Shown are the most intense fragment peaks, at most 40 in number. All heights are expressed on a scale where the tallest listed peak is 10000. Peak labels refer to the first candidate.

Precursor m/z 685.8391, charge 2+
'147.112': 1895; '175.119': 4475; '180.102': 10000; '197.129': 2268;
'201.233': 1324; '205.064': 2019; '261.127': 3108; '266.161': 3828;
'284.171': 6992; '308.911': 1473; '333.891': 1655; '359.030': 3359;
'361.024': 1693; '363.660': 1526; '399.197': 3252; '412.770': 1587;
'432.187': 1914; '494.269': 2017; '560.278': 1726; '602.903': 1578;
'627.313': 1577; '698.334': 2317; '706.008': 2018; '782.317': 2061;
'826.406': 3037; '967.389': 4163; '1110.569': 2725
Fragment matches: 147.11 (y(1) +K), 284.17 (y(2) +H), 399.20 (y(3) +D), 627.31 (y(5) +DI), 698.33 (y(6) +A), 826.41 (y(8) +GA), 1110.57 (y(11) +GNL), 261.13 (b(2) +IM(ox)), 432.19 (b(4) +GN), 266.16 (y(2)-H2O), 494.27 (y(4)-H2O), 197.13 (b(2)-CH4SO)
Call: IM(ox)GNLGAADIDHK
Confidence: 99%
Modified residues: oxidation on M2
Chemical formula: C57H95N17O20S
Precursor mass error: -1.7 ppm
Cleavages seen: 8 of 12
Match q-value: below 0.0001
Source protein: Splicing factor 3B subunit 1 (SF3B1, O75533)
Protein positions: 875-887
Precursor neutral mass: 1369.664 Da
Residues the ladder does not order: I1-M2, G3-N4, G6-A7, D9-I10

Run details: The sample material stems from Homo sapiens. Sample details: material: cells; extract: streptavidin pull-down of biotinylated proteins. The protease here was trypsin. The measurements were made on Q Exactive HF. Fragments with a clear isotope pattern were recalculated as singly charged ions.